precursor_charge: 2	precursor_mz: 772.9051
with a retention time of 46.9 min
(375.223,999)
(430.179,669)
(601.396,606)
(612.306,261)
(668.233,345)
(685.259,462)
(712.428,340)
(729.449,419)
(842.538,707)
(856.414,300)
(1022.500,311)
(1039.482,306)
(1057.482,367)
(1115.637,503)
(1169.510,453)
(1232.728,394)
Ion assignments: 375.223 (y_3 +LDK), 601.396 (y_5 +LI), 729.449 (y_6 +Q), 842.538 (y_7 +L), 1115.637 (y_10 +GSE), 430.179 (b_4), 1057.482 (b_10), 712.428 (y_6-NH3), 685.259 (b_7-H2O), 1039.482 (b_10-H2O)
Leading candidate: [Gln->pyro-Glu]-QFNGGSELQLILDK
Assignment confidence: 0.90
Other contenders: none
Monoisotopic mass: 1543.7882 Da | Matched intensity: 72% | Bond coverage: 6 of 13 | Protein's organism: Arabidopsis thaliana | Measured neutral mass: 1543.796 Da

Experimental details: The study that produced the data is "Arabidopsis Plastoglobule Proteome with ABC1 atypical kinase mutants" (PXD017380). Taxonomy: Arabidopsis thaliana. Sample details: strain: Col-0; time: 2.5 weeks growth; medium: soil, 16 hour photoperiod. The protease used was trypsin. Spectra from Q Exactive.